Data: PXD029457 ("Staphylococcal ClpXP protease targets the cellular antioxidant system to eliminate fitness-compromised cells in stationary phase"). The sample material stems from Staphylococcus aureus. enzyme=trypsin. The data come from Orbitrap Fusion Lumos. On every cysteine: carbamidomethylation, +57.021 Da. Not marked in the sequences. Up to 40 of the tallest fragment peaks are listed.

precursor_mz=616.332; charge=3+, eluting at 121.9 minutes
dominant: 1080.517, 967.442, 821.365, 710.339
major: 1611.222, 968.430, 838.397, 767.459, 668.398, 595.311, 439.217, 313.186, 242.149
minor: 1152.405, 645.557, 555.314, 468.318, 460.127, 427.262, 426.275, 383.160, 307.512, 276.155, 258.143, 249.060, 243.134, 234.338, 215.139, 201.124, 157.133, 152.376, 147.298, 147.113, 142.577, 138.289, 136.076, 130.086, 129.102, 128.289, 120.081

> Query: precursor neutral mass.
It is 1845.974 Da, since (m/z − 1.00728) × 3 gives that value.

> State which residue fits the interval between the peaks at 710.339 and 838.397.
Here the gap is 128.058, a match for glutamine (Q) with its residue mass of 128.059.

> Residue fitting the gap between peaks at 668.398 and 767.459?
The observed gap, 99.061, agrees with the residue mass of valine (V), 99.068.

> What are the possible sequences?
AGIALLEVLEQDGVYEK [firm, 99%]

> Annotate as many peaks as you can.
710.34 y6 | 1080.52 y9 | 821.37 y7-NH3 | 967.44 y8 | 595.31 y5 | 439.22 y3 | 838.40 y7 | 313.19 b4 | 242.15 b3 | 767.46 b8 | 668.40 b7 | 147.11 y1 | 243.13 int LE | 426.28 b5 | 136.08 Y immonium | 276.16 y2 | 258.14 y2-H2O | 129.10 y1-H2O | 215.14 int LE-CO | 130.09 y1-NH3

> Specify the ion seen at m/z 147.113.
The peak at m/z 147.113 belongs to y1, i.e. the last residue (K), charge 1+.

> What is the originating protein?
Glutamate-1-semialdehyde 2,1-aminomutase 2 (hemL2, Q99T15), residues 310 to 326.

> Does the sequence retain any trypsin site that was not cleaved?
None present.

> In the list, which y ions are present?
y1, y2, y3, y5, y6, y7, y8 and y9.